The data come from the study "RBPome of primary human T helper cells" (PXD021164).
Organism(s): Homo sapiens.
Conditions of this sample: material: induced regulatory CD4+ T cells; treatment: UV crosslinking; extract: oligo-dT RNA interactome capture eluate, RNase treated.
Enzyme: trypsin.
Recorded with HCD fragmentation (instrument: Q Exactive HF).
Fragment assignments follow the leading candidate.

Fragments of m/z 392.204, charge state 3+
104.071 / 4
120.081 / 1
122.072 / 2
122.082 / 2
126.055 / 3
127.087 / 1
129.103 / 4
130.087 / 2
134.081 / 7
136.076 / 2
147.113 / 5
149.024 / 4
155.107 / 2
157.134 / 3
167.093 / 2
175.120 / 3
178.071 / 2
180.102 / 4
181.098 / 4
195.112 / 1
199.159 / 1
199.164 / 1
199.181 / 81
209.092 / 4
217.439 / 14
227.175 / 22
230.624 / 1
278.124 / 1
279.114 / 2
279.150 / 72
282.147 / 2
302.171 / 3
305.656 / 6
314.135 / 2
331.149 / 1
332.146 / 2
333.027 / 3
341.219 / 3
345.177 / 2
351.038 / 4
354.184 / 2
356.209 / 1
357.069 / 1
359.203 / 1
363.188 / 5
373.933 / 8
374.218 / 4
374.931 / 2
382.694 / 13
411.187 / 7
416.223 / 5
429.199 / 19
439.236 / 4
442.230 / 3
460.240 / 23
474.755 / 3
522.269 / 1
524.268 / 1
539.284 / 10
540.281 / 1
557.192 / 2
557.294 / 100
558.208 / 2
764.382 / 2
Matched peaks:
382.69  y7(2+)
305.66  y5(2+)
416.22  y4
209.09  b2-18
439.24  y8(2+)
180.10  y3(2+)
474.76  y9(2+)
175.12  y1
354.18  y6(2+)
345.18  y6-18(2+)
764.38  y7
359.20  y3
Best candidate: EPALGPH[+57.0215]GPSR (confidence 0.40)